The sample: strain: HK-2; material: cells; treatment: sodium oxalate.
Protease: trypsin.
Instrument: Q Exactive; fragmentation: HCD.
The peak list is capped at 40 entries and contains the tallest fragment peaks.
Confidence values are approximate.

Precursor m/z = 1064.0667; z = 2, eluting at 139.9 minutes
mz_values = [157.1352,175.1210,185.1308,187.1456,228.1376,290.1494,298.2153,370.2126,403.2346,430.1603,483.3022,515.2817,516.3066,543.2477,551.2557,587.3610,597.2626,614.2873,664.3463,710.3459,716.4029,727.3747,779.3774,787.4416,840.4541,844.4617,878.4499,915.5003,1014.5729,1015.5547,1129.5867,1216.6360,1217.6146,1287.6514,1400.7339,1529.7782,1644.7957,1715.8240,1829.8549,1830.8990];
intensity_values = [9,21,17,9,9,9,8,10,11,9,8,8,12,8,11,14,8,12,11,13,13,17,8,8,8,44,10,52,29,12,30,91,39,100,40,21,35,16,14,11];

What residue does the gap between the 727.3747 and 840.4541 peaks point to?
The residue matching the gap of 113.0794 is leucine or isoleucine (L/I), residue mass 113.0841.

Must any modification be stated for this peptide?
Nope.

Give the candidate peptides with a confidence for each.
ALINADELASDVAGAEALLDR (confidence 99%)

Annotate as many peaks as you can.
y1 175.12, y2 290.15, y3 403.23, y4 516.31, y5 587.36, y6 716.40, y7 787.44, y8 844.46, y9 915.50, y10 1014.57, y11 1129.59, y12 1216.64, y13 1287.65, y14 1400.73, y15 1529.78, y16 1644.80, y17 1715.82, b2 185.13, b3 298.22, b5 483.30, b7 727.37, b8 840.45, b7-NH3 710.35, a2 157.14, internal IN 228.14, internal NADE 430.16